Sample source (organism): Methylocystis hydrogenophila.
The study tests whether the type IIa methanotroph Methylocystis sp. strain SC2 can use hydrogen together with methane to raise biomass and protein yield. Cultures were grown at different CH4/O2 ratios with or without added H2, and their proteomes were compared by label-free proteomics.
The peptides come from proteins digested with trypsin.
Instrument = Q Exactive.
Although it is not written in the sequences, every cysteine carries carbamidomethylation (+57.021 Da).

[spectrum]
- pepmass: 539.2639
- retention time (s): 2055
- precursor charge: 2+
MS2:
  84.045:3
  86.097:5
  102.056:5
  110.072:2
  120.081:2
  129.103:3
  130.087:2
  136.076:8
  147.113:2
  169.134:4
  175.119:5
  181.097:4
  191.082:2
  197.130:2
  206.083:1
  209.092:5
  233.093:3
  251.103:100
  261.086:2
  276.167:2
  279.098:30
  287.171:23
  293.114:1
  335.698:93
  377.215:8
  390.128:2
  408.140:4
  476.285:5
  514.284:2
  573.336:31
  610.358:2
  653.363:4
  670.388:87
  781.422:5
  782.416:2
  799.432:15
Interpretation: DYEPPVTTR
Confidence in the match: firm, 99%
Formula: C47H72N12O17
Mass error: -0.5 ppm
Share of listed intensity explained: 93%
Cleavages seen: 7 of 8
Ions assigned: y(1) at 175.119; y(2) at 276.167; y(3) at 377.215; y(4) at 476.285; y(5) at 573.336; y(5) 2+ at 287.171; y(6) at 670.388; y(6) 2+ at 335.698; y(7) at 799.432; b(2) at 279.098; b(3) at 408.140; y(6)-NH3 at 653.363; y(7)-H2O at 781.422; b(2)-H2O at 261.086; b(3)-H2O at 390.128; a(2) at 251.103; internal-PV-CO at 169.134; internal-PV at 197.130; internal-YE at 293.114; imm. E-H2O at 84.045; imm. E at 102.056; imm. Y at 136.076